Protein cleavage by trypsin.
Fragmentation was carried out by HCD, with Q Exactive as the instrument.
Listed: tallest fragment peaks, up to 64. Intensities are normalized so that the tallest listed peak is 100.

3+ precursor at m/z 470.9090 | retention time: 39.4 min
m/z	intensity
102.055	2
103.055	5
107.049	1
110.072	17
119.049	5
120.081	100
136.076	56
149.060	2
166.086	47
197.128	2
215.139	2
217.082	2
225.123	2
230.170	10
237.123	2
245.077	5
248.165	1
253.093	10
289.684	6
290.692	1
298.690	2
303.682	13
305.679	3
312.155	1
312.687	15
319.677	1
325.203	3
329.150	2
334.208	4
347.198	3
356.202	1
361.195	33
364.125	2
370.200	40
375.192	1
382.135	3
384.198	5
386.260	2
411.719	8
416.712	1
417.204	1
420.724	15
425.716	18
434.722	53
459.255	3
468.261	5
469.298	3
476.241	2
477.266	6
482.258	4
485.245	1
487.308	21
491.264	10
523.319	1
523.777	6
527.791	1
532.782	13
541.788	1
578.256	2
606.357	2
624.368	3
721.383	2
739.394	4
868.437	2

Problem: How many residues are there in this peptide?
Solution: Number of residues: 9.

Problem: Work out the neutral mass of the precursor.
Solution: Subtract 1.00728 from the m/z and multiply the result by 3: 1409.705 Da.

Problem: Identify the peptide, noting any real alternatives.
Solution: EK[TMT6plex]HDELTYF [0.99]

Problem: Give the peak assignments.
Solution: a1 = 102.06, immonium H = 110.07, immonium F = 120.08, immonium Y = 136.08, y1 = 166.09, LT-H2O internal = 197.13, LT internal = 215.14, DE-CO internal = 217.08, intact tag = 230.17, DE internal = 245.08, HD internal = 253.09, b3-H2O++ = 303.68, b3++ = 312.69, y2 = 329.15, b4-H2O++ = 361.20, HDE-H2O internal = 364.13, b4++ = 370.20, HDE internal = 382.14, b5-H2O++ = 425.72, b5++ = 434.72, b2-H2O = 469.30, b6-H2O++ = 482.26, b2 = 487.31, b6++ = 491.26, b7-H2O++ = 532.78, b7++ = 541.79, b3-H2O = 606.36, b3 = 624.37, b4-H2O = 721.38, b4 = 739.39, b5 = 868.44